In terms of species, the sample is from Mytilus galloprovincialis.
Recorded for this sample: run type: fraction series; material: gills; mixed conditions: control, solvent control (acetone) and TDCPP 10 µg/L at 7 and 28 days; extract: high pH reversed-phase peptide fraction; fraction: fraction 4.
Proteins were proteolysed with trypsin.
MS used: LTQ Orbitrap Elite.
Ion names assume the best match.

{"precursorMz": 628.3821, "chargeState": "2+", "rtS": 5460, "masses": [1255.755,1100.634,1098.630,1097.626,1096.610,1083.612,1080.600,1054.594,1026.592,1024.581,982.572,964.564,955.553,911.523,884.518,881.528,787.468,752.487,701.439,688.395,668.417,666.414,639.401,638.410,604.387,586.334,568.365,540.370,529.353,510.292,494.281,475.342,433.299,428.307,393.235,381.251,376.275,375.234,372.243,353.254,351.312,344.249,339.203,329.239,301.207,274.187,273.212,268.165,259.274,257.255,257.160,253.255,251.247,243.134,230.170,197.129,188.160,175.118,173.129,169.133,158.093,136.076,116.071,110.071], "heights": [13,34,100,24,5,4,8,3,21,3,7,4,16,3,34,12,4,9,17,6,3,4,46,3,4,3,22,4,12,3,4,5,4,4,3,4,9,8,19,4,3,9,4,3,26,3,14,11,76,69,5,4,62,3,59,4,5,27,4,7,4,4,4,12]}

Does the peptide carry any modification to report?
Yes, it has a TMT 6/10/11-plex tag on the N-terminus.

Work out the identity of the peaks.
158.09: y1-NH3+ | 175.12: y1+ | 230.17: tag ion | 257.16: y2-NH3+ | 268.17: int(APV) | 273.21: a1+ | 274.19: y2+ | 301.21: b1+ | 339.20: int(APVA) | 344.25: a2+ | 372.24: b2+ | 375.23: y3+ | 381.25: int(PVAI) | 510.29: int(PVAIE) | 540.37: a4+ | 568.37: b4+ | 639.40: b5+ | 688.40: y6+ | 752.49: b6+ | 787.47: y7+ | 881.53: b7+ | 884.52: y8+ | 955.55: y9+ | 964.56: b8-H2O+ | 982.57: b8+ | 1255.76: p+

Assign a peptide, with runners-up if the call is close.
{"[TMT6plex]-AAPVAIETVR": "high"}

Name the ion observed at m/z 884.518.
The ion observed at m/z 884.518 is y8+. It represents the last 8 residues (PVAIETVR), charge 1+.